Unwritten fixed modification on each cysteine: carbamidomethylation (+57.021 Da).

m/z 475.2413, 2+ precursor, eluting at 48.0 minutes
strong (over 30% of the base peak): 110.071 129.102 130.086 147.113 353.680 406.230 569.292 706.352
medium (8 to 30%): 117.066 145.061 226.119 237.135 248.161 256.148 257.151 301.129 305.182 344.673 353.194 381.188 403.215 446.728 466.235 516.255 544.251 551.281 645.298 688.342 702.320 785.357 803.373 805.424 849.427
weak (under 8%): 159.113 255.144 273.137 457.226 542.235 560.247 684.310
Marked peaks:
mz,ion
147.11,y1 +K
248.16,y2 +T
305.18,y3 +G
406.23,y4 +T
569.29,y5 +Y
706.35,y6 +H
353.68,y6++
805.42,y7 +V
403.22,y7++
446.73,y8++ +S
145.06,b2 +GS
381.19,b4 +VH
544.25,b5 +Y
645.30,b6 +T
702.32,b7 +G
803.37,b8 +T
129.10,y1-H2O
130.09,y1-NH3
551.28,y5-H2O
688.34,y6-H2O
344.67,y6-H2O++
226.12,b3-H2O
684.31,b7-H2O
785.36,b8-H2O
117.07,a2
353.19,a4
516.26,a5
466.24,precursor-H2O++
237.14,VH internal
273.14,HY-CO internal
301.13,HY internal
110.07,immonium H
Peptide call: GSVHYTGTK [almost certain]
PTMs: none | Precursor mass error: +1.6 ppm | Intensity explained: 93% | Backbone bonds with an ion: 8 of 8 | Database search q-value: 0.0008 | Source protein: Secretory-abundant heat soluble protein 2 (SAHS2, J7MAN2) | Order not fixed by the main ion series: none

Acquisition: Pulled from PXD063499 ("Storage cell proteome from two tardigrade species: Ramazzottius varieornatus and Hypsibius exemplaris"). Species in the dataset: Ramazzottius varieornatus and Hypsibius exemplaris. The sample: material: storage cells; treatment: starved 48 h. Proteins were digested with trypsin. Mass spectrometer Orbitrap Exploris 480, fragmentation HCD.